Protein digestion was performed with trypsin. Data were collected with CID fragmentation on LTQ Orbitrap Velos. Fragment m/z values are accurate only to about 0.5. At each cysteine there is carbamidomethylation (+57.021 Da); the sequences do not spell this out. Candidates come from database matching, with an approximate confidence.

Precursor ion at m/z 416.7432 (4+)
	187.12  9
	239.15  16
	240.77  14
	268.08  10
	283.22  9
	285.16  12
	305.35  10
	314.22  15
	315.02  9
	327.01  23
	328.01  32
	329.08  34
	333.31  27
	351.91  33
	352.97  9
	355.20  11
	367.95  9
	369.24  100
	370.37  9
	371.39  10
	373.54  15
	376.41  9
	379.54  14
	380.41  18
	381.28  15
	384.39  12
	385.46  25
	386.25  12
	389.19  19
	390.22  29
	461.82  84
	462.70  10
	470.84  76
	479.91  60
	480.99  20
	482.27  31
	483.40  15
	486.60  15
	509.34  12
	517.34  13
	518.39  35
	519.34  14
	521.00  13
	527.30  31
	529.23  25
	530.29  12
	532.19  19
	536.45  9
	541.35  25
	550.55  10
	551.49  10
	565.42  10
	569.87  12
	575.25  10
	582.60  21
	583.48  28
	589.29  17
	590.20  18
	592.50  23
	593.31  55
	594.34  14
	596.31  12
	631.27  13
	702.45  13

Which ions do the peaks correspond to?
y2 at 268.08, b3 at 333.31, y3 at 369.24, y3 13C at 370.37, y8 2+ at 479.91, y4 at 482.27, y9 2+ at 536.45, b9 2+ at 541.35, b5 or y10 2+ at 593.31

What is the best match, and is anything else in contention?
R[Label:13C(6)]AVM[Oxidation]LLHTHTITSR[Label:13C(6)]
Match confidence: 0.99

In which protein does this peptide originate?
Stalled ribosome sensor GCN1 (GCN1, Q92616), residues 949 to 962.

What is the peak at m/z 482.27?
m/z 482.27: y4, the last 4 residues (ITSR), charge 1+.